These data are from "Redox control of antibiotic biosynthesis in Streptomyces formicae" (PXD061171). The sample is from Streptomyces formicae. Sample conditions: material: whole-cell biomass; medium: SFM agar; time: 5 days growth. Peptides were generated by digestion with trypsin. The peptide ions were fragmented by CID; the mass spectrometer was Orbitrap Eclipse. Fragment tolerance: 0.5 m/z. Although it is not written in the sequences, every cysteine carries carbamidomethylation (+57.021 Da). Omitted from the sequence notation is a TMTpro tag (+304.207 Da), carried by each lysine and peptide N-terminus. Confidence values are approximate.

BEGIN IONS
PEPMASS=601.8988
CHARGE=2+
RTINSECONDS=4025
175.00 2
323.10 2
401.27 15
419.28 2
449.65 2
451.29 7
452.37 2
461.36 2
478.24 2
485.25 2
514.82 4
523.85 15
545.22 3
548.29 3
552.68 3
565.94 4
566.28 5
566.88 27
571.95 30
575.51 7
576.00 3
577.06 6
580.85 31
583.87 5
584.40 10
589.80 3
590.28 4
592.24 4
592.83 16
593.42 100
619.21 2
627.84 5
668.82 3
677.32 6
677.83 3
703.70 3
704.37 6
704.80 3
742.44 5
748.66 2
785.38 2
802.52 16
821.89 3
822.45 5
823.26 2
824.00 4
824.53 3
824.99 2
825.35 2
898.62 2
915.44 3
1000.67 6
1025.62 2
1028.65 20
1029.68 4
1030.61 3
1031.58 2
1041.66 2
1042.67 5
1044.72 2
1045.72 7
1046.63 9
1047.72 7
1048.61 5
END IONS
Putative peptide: RVLELLR, probability 45% / RVIELLR, probability 20% / other, probability 35%
Fragment assignments for the leading candidate: {"y1": 175.00, "y3": 401.27, "y6": 742.44, "b1": 461.36, "b4": 802.52, "b5": 915.44, "b6": 1028.65, "b4-NH3": 785.38, "a6": 1000.67, "precursor-H2O^2": 592.83, "b6 iso1": 1029.68}